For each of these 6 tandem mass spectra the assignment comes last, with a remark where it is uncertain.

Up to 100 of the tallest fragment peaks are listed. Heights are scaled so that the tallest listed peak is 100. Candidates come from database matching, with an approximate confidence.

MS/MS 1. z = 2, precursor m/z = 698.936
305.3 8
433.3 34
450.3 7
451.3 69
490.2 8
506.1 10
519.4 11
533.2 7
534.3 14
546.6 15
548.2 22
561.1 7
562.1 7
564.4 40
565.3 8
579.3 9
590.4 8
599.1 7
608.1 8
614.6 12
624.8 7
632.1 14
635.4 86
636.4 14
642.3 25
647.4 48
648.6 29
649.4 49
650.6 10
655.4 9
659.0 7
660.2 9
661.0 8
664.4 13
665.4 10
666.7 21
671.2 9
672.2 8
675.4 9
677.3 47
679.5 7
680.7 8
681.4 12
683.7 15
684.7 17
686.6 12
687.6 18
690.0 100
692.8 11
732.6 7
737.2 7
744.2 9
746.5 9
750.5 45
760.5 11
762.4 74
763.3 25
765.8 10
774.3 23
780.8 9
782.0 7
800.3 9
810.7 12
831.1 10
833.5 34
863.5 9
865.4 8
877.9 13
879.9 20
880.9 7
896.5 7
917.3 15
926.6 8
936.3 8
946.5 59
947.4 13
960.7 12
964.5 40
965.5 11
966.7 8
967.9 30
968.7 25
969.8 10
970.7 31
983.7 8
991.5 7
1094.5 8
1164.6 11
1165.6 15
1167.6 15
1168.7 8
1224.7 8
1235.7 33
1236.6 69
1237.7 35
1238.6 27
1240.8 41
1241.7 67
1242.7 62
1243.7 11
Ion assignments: 451.3 [y1 +K(tmtpro)] | 564.4 [y2 +I] | 635.4 [y3 +A] | 750.5 [y4 +N(deam)] | 863.5 [y5 +L] | 964.5 [y6 +T] | 534.3 [b2 +(tmtpro)-QT] | 647.4 [b3 +L] | 762.4 [b4 +N(deam)] | 833.5 [b5 +A] | 946.5 [b6 +I] | 433.3 [b1 or y1-H2O] | 690.0 [precursor-H2O++] | 565.3 [y2 isotope] | 636.4 [y3 isotope] | 763.3 [b4 isotope] | 947.4 [b6 isotope] | 965.5 [y6 isotope]
Proposed peptide: (tmtpro)-QTLN(deam)AIK(tmtpro)
Chance of being right: 0.99

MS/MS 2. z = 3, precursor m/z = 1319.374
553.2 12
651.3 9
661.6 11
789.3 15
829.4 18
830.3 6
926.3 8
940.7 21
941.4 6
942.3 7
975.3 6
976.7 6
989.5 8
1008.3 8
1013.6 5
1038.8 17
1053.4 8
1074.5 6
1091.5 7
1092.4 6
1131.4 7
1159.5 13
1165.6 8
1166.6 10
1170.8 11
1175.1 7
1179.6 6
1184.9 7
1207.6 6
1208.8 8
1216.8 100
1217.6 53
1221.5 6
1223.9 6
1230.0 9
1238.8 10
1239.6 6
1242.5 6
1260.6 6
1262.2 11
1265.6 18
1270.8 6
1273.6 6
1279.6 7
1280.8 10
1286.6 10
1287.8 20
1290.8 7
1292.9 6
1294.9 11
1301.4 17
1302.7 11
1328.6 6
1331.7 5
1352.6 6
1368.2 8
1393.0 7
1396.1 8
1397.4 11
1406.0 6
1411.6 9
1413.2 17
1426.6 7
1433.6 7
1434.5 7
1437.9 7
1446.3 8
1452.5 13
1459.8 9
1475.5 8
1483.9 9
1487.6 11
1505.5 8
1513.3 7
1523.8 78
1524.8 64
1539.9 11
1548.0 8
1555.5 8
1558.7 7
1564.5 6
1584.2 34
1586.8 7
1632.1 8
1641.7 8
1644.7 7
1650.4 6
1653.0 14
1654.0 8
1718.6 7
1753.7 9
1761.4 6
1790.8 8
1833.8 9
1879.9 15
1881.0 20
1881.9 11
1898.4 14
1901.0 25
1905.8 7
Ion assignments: 651.3 [y3 +EAK(tmtpro)] | 1053.4 [y7] | 1166.6 [y8 +L] | 1279.6 [y9 +L] | 1426.6 [y10 +F] | 1523.8 [y11 +P] | 1881.9 [y15] | 941.4 [y15++] | 1038.8 [y17++ +PP] | 1184.9 [y20++ +PPV] | 1413.2 [y24++] | 1483.9 [y26++ +AA] | 1584.2 [y28++ +AE] | 1641.7 [y29++ +D] | 1790.8 [y32++ +GQL] | 789.3 [b5] | 989.5 [b7 +AE] | 1131.4 [b9 +AA] | 1586.8 [b13] | 1879.9 [b16 +PPV] | 940.7 [b16++] | 1159.5 [b21++] | 1216.8 [b22++ +D] | 1265.6 [b23++ +P] | 1487.6 [b27++] | 1653.0 [b30++ +ESD] | 1207.6 [b22-H2O++] | 1273.6 [a11] | 1558.7 [a13] | 1524.8 [y11 isotope] | 1881.0 [b16 isotope]
Proposed peptide: (tmtpro)-AGQLDAEAAGLREPPVPPATADPFLLAESDEAK(tmtpro) isolated at M+1
Chance of being right: 0.99

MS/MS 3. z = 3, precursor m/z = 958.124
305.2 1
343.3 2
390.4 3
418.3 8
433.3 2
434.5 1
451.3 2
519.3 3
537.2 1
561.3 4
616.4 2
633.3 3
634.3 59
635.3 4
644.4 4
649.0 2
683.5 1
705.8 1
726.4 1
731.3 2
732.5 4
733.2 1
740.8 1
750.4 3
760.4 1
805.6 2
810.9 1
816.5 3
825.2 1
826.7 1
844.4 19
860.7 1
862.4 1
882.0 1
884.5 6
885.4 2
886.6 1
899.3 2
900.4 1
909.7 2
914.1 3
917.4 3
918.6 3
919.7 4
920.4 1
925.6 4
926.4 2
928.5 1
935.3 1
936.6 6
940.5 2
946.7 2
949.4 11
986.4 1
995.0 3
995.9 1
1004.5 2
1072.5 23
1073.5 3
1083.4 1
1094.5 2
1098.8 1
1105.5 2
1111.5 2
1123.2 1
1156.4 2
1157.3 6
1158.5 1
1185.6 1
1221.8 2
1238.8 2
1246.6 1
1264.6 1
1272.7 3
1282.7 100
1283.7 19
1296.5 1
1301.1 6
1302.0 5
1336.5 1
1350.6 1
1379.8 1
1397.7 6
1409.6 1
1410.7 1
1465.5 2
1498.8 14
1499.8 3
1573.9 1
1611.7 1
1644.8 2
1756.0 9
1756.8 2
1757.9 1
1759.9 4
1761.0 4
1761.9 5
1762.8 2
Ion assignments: 750.4 [y4] | 917.4 [y5 +S(ph)] | 995.0 [y15++] | 561.3 [b2 +(tmtpro)-QQ] | 899.3 [y5-H2O] | 900.4 [y5-H2O isotope]
Proposed peptide: (tmtpro)-QQPPEPEWIGDGESTS(ph)PSDK(tmtpro)
Chance of being right: 0.80
Could also be: (tmtpro)-QQPPEPEWIGDGESTSPS(ph)DK(tmtpro) 0.10
Too few site-determining ions to place the modification firmly.

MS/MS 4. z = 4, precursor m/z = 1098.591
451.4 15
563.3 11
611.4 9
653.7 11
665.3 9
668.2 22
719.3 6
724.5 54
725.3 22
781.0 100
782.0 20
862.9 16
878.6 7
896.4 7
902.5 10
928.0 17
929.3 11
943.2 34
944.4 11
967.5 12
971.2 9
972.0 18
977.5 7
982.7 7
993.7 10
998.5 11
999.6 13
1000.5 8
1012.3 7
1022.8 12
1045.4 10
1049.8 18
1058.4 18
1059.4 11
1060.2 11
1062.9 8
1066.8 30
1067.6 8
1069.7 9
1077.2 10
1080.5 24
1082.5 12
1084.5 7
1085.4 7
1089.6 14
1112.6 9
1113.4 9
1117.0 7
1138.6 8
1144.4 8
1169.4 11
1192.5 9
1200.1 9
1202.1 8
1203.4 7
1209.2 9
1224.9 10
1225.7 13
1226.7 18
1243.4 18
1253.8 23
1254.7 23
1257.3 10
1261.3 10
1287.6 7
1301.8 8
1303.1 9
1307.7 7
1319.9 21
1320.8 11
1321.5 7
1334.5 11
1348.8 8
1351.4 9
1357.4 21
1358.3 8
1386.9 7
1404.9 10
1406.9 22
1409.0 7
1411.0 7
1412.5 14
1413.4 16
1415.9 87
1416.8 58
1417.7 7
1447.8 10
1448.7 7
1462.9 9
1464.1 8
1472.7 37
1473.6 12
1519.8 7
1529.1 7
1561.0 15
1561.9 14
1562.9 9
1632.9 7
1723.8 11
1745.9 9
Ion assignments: 665.3 [y5] | 1412.5 [y9] | 1723.8 [y12 +PDV] | 928.0 [y13++ +M] | 1253.8 [y20++] | 1415.9 [y23++ +PVQ] | 1472.7 [y24++ +L] | 1529.1 [y25++ +I] | 1319.9 [y30+++] | 563.3 [b2 +(tmtpro)-EE] | 611.4 [b5++ +PEK(tmtpro)] | 668.2 [b6++ +I] | 1447.8 [b7 +I] | 724.5 [b7++] | 1561.0 [b8 +L] | 781.0 [b8++] | 943.2 [b11++ +PVQ] | 1084.5 [b14++ +GPE] | 1519.8 [y25-H2O++] | 1334.5 [b19++ or b6] | 1448.7 [b7 isotope] | 1561.9 [b8 isotope]
Proposed peptide: (tmtpro)-EEPEK(tmtpro)IILPVQGPEPAAEMPDVK(tmtpro)AEDEVDFR isolated at M+1
Chance of being right: 0.98

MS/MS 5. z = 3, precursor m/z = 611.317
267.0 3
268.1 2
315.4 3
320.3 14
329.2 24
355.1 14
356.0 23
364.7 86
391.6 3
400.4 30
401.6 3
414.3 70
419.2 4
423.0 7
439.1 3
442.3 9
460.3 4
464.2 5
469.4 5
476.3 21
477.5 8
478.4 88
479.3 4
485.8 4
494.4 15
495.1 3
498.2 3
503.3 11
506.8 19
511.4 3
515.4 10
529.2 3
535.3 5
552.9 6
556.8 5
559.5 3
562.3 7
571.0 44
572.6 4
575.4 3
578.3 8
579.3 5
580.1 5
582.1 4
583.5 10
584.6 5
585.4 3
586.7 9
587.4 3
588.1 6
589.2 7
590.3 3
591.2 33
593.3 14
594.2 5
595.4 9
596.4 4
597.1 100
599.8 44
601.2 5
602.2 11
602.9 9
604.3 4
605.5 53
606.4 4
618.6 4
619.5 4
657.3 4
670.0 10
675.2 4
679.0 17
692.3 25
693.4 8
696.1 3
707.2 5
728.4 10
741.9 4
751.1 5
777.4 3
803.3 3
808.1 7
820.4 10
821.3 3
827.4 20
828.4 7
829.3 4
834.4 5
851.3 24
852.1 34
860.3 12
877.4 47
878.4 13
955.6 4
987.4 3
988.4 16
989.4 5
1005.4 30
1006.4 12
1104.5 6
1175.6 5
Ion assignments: 419.2 [y3 +SR(cit)R] | 476.3 [y4 +G] | 692.3 [y6 +SE] | 877.4 [y8 +GQ] | 1005.4 [y9 +Q] | 503.3 [y9++] | 1104.5 [y10 +V] | 552.9 [y10++] | 1175.6 [y11 +A] | 442.3 [b1 +(tmtpro)-H] | 529.2 [b2 +S] | 657.3 [b3 +Q] | 329.2 [b3++] | 728.4 [b4 +A] | 364.7 [b4++] | 827.4 [b5 +V] | 955.6 [b6 +Q] | 478.4 [b6++] | 506.8 [b7++ +G] | 571.0 [b8++ +Q] | 679.0 [b10++ +SE] | 860.3 [y8-NH3] | 988.4 [y9-NH3] | 494.4 [y9-H2O++] | 670.0 [b10-H2O++] | 414.3 [a1 or b5++] | 820.4 [y7 or b13-H2O++] | 693.4 [y6 isotope] | 828.4 [b5 isotope] | 878.4 [y8 isotope] | 989.4 [y9-NH3 isotope] | 1006.4 [y9 isotope]
Proposed peptide: (tmtpro)-HSQAVQGQSEGSR(cit)R
Chance of being right: 0.85

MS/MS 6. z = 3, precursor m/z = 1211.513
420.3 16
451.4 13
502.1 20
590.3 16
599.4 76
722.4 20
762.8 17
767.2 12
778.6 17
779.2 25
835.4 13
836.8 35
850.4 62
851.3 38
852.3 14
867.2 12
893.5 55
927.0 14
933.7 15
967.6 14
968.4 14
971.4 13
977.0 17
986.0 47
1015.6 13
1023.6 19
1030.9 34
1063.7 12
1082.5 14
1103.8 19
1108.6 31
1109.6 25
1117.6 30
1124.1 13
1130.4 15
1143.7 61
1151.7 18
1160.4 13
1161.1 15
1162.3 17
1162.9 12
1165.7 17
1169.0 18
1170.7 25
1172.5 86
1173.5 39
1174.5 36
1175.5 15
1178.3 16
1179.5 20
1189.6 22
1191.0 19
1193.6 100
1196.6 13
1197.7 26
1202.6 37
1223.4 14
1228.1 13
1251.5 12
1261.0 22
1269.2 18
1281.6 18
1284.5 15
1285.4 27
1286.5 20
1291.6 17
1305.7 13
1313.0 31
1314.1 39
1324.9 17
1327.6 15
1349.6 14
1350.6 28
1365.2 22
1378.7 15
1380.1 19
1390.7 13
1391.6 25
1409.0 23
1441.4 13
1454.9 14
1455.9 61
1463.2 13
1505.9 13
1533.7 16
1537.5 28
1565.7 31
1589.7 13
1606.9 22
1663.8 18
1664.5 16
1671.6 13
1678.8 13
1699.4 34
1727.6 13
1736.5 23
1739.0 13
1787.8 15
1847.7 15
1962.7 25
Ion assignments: 502.1 [y4] | 722.4 [y6 +YG] | 1023.6 [y9 +GDE] | 1172.5 [y10 +C(mmts)] | 1285.4 [y11 +I] | 1847.7 [y16] | 1962.7 [y17 +D] | 420.3 [b1 +(tmtpro)-D] | 967.6 [b3 +K(tmtpro)D] | 1082.5 [b4 +D] | 1197.7 [b5 +D] | 599.4 [b5++] | 778.6 [b9++] | 893.5 [b11++ +DD] | 986.0 [b13++ +AN] | 1117.6 [b15++ +C(mmts)N(deam)] | 1305.7 [b18++ +LIC(mmts)] | 1455.9 [b21++ +GDE] | 977.0 [b13-H2O++] | 1165.7 [b16-H2O++] | 1173.5 [y10 isotope] | 1286.5 [y11 isotope]
Proposed peptide: (tmtpro)-DK(tmtpro)DDDGGEDDDANC(mmts)N(deam)LIC(mmts)GDEYGPETR
Chance of being right: 0.40
Could also be: (tmtpro)-DK(tmtpro)DDDGGEDDDAN(deam)C(mmts)NLIC(mmts)GDEYGPETR 0.25; (tmtpro)-DK(tmtpro)DDDGGEDDDANC(mmts)NLIC(mmts)GDEYGPETR isolated at M+1 0.25
Either deamidation, or the instrument picked a heavier isotope.

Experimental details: The sample analysed here came from Homo sapiens. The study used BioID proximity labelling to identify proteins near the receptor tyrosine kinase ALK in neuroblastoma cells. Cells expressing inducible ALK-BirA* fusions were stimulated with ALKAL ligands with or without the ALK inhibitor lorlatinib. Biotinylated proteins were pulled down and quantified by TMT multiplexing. Sample conditions: strain: neuroblastoma cell line expressing inducible ALK-BirA*; material: cells; extract: streptavidin pull-down of biotinylated proteins. Digested with trypsin. Acquired on Orbitrap Fusion Lumos with CID. Low-resolution MS/MS; allow 0.5 m/z on fragment masses.